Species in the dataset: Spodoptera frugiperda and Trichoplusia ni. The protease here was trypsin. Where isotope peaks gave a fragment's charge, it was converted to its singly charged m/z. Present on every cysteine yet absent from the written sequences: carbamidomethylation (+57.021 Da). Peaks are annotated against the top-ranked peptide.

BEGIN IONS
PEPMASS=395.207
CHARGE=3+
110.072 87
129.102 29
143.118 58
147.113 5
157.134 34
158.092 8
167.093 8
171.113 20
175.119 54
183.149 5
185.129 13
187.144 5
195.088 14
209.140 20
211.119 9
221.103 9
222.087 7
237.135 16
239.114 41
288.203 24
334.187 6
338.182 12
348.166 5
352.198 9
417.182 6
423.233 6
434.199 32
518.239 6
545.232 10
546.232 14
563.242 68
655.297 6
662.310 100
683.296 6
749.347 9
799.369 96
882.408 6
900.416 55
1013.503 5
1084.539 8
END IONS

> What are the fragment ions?
y1 +R 175.12
y4 +SGD 434.20
y5 +E 563.24
y6 +V 662.31
y7 +H 799.37
y8 +T 900.42
y9 +I 1013.50
y10 +A 1084.54
b2 +VA 171.11
y1-17 158.09
y5-18 545.23
y8-18 882.41
a2 143.12
int. AI-28 157.13
int. AI 185.13
int. HV-28 209.14
int. TH-28 211.12
int. TH-18 221.10
int. HV 237.14
int. TH 239.11
int. ITH-18 334.19
int. THV 338.18
int. ITH 352.20
int. AITH 423.23
immonium H 110.07

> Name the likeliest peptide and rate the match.
VAITHVESGDR, probability 99%

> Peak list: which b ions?
b2.